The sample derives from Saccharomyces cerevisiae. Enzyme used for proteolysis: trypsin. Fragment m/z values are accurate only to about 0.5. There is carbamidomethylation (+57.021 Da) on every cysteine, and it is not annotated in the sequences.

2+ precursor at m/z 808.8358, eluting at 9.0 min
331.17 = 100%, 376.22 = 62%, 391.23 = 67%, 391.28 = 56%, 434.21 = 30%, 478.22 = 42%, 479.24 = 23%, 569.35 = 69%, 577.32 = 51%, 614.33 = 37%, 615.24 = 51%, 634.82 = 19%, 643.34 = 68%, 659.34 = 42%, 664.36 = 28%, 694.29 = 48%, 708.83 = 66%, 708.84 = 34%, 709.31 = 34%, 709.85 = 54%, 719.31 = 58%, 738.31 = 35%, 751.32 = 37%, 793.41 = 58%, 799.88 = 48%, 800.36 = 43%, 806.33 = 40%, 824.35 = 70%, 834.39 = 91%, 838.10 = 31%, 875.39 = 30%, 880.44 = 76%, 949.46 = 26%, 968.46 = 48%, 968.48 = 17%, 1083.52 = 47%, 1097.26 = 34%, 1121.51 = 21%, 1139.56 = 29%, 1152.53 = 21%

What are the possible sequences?
SNEFGDSSESSVRES
Match confidence: 99%
Other possibilities: -

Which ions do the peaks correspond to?
391.23 = y3+; 577.32 = y5+; 664.36 = y6+; 793.41 = y7+; 880.44 = y8+; 1139.56 = y11+; 331.17 = b3+; 478.22 = b4+; 824.35 = b8+; 949.46 = y9-H2O+; 1121.51 = y11-H2O+; 634.82 = y12-H2O++; 719.31 = b7-H2O+; 806.33 = b8-H2O+; 799.88 = parent-H2O++

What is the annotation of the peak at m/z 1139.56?
The ion y11+ gives the peak at m/z 1139.56; it corresponds to the last 11 residues (GDSSESSVRES), charge 1+.